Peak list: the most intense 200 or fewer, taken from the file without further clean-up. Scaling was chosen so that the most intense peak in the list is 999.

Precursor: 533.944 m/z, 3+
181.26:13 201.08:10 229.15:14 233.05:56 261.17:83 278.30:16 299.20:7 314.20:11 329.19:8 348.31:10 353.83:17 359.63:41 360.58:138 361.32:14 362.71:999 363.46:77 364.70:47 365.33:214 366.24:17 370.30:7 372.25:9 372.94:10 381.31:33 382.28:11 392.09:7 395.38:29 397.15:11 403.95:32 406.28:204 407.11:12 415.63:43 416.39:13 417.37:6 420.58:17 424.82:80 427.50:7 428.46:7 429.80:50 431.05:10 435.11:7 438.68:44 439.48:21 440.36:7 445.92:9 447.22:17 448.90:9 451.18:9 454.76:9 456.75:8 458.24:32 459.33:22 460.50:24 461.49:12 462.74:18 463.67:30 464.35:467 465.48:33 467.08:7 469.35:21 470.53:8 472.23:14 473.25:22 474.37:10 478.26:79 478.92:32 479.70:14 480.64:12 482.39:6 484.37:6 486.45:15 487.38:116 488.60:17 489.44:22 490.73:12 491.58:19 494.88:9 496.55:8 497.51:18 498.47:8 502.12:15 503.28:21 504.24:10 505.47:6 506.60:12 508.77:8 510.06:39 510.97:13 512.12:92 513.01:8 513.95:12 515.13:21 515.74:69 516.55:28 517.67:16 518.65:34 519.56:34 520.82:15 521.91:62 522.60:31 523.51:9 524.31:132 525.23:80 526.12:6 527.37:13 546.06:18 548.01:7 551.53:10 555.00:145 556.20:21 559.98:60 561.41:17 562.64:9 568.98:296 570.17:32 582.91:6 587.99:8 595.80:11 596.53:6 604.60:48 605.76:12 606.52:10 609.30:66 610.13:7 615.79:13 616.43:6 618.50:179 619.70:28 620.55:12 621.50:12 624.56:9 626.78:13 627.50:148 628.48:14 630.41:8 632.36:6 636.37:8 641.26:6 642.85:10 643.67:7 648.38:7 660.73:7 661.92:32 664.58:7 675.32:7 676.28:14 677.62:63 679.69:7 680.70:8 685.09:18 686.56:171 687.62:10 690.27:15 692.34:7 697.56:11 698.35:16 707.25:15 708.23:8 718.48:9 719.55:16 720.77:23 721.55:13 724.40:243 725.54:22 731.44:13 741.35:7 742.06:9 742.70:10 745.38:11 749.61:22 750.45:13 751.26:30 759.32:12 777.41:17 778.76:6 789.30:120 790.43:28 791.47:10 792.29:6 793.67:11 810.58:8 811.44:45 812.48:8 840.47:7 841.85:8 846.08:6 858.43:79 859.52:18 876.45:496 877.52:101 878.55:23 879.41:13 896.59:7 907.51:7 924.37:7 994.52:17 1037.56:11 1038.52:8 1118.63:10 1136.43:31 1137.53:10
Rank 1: VEYHFLSPYVSPR(+6)
Match confidence: 99%
Monoisotopic mass: 1598.8189 Da; Explained intensity: 53%; Protein match: Transferrin receptor protein 1 (Tfrc, Q62351); Position in protein: 684-696; Precursor neutral mass: 1598.810 Da
Fragment matches: y2-NH3 at 261.17; y6++ at 362.71; y3 at 365.33; y3 iso1 at 366.24; b6++ at 395.38; y7++ at 406.28; y4 at 464.35; y4 iso1 at 465.48; b8++ at 487.38; b9++ at 568.98; b10++ at 618.50; y5 at 627.50; y5 iso1 at 628.48; b11++ at 661.92; y11++ at 686.56; y6 at 724.40; y6 iso1 at 725.54; b6 at 789.30; b6 iso1 at 790.43; y7 at 811.44; y7 iso1 at 812.48; b7 at 876.45; b7 iso1 at 877.52; b9 at 1136.43; b9 iso1 at 1137.53

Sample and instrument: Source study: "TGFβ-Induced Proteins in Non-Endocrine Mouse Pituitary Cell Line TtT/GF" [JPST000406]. The analysed material came from Mus musculus. Sample conditions: strain: TtT/GF; material: cultured cells; silac mix: vehicle (light) and TGFβ (heavy); fraction: fraction 16. Digested with trypsin. Spectrometer: LTQ Orbitrap. Fragment tolerance: 0.5 m/z.